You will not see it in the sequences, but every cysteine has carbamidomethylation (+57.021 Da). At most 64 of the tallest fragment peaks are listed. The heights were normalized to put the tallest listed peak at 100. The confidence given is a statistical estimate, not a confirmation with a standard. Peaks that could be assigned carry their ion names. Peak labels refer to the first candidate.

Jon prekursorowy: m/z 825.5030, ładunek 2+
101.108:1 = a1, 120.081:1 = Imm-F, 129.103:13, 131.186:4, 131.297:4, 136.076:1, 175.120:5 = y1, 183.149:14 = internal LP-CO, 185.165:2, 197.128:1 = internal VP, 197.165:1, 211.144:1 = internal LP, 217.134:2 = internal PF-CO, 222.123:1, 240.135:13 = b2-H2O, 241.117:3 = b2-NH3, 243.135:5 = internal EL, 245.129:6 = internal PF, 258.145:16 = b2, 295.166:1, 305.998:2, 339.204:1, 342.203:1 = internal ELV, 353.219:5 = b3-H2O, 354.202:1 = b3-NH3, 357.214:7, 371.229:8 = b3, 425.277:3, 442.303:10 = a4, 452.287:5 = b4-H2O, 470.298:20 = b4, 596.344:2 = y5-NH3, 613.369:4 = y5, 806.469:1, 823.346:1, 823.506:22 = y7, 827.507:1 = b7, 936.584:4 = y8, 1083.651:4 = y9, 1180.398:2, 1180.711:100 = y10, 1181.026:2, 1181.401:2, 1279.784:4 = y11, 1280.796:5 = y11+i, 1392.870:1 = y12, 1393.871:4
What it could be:
1. KELVPFLPIPVIER (very high)
Mods: none; Molecular formula: C80H132N18O19; Monoisotopic mass: 1648.9916 Da; Intensity explained: 84%; Bonds covered: 8 of 13; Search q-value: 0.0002; Order not shown by the fragments: K1-E2, P8-I9, P10-E13

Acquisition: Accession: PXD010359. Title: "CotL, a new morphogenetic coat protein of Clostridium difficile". Source organism: Clostridioides difficile 630. The sample: strain: 630; material: spores; extract: total spore proteins, urea 8 M. Digestion: trypsin. MS instrument: Q Exactive HF | fragmentation: HCD.